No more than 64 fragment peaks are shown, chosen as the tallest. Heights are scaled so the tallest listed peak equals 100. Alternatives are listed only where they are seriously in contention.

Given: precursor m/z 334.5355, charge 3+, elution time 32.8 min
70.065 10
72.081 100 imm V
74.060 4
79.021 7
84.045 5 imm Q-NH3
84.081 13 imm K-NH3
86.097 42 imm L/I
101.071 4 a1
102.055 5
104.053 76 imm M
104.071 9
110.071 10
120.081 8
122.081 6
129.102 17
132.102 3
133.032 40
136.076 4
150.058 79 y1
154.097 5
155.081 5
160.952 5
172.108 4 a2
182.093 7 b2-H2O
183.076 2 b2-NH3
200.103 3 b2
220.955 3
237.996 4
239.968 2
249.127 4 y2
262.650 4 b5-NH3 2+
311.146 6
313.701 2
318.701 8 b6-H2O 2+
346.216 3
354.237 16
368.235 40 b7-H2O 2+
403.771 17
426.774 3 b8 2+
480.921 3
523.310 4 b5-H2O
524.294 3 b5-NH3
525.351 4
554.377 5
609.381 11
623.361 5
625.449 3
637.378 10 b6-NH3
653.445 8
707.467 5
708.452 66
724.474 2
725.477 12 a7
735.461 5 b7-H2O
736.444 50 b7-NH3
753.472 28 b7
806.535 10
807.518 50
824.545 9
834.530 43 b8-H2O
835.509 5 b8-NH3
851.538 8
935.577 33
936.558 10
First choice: QAKGRIVVM
Estimated probability: 90%
PTMs: none; Chemical formula: C43H80N14O11S; Error: -0.5 ppm; Bonds covered: 3 of 8; Protein: Copper homeostasis protein cutC homolog (CUTC, Q9NTM9); Organism: Homo sapiens; Order not shown by the fragments: Q1-A2, K3-V7

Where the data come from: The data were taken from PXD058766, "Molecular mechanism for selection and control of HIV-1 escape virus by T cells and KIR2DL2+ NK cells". The study's record names Homo sapiens and Human immunodeficiency virus 1. Conditions of this sample: strain: CD4.221-C*12:02; material: B lymphoblastoid cells; treatment: HIV-1 NL4-3 PolV472A infection; genotype: virus Pol V472A mutant; time: 3 days post infection; extract: HLA class I peptides (W6/32 immunoprecipitation); fraction: odd fraction pool. Note that the peptides were measured with no protease digestion. These spectra were measured on Q Exactive HF.